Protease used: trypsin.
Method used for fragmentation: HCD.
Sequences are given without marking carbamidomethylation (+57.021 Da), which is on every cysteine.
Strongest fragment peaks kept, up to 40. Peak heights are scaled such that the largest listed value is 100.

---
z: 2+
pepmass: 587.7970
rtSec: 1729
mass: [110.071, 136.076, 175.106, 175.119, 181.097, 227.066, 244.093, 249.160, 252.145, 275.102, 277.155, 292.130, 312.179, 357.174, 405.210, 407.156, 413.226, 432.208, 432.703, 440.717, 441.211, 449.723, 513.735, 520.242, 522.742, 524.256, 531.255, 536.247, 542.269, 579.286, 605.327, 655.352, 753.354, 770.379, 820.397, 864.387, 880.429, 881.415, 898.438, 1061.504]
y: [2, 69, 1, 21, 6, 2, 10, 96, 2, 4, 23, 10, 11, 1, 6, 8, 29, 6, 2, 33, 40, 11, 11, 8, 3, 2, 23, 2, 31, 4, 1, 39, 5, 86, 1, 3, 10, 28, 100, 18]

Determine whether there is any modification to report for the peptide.
The answer is no.

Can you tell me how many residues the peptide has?
A total of 9 residues.

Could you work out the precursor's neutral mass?
It comes to 1173.579 Da, via (m/z − 1.00728) × 2.

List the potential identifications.
LYQDLETHR, very strong

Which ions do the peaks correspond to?
898.438,y7
249.160,a2
770.379,y6
136.076,Y immonium
441.211,y7-NH3^2+
655.352,y5
440.717,y7-H2O^2+
542.269,y4
413.226,y3
881.415,y7-NH3
277.155,b2
531.255,y8^2+
175.119,y1
1061.504,y8
312.179,y2
449.723,y7^2+
292.130,internal-YQ
880.429,y7-H2O
244.093,internal-QD
407.156,internal-YQD
520.242,b4
405.210,b3
753.354,y6-NH3
579.286,parent-NH3^2+
522.742,y8-NH3^2+
524.256,y4-H2O
110.071,H immonium
357.174,internal-QDL

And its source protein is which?
Epithelial sodium channel subunit delta (SCNN1D, P51172), residues 600 to 608.

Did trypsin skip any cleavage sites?
None present.